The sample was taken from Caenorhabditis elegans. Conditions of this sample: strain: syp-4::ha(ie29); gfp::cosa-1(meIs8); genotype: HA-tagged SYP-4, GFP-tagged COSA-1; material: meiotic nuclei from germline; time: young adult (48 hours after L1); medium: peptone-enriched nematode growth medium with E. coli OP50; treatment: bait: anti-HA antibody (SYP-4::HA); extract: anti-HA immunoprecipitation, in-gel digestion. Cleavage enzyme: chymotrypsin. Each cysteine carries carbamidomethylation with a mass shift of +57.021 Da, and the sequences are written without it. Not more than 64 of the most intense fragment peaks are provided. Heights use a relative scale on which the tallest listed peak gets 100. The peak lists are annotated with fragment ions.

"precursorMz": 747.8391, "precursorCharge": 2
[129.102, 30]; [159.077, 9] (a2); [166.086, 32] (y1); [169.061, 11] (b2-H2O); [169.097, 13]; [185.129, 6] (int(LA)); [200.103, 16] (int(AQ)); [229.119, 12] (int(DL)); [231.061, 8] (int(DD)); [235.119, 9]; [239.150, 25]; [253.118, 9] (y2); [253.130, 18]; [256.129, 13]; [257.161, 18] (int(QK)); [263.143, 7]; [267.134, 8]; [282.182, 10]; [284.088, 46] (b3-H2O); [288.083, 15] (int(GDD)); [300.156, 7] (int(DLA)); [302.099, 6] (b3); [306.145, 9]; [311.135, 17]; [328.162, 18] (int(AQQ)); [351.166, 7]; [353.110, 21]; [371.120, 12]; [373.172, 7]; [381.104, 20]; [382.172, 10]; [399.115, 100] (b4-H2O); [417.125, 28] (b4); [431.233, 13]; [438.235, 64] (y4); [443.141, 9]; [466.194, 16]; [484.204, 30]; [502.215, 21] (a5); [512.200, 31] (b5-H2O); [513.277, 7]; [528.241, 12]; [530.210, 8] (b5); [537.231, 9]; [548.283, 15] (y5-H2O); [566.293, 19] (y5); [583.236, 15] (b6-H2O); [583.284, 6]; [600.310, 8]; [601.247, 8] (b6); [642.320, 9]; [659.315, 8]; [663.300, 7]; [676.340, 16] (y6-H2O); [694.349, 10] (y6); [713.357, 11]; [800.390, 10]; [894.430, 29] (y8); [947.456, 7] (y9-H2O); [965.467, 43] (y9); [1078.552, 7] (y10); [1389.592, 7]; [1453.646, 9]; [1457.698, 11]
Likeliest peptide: EGDDLAEAQQKGSF (99%)
Modified residues: none
Error: +0.2 ppm
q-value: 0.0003
Protein: Putative H/ACA ribonucleoprotein complex subunit 4 (dkc-1, O17919)
Location: 11-24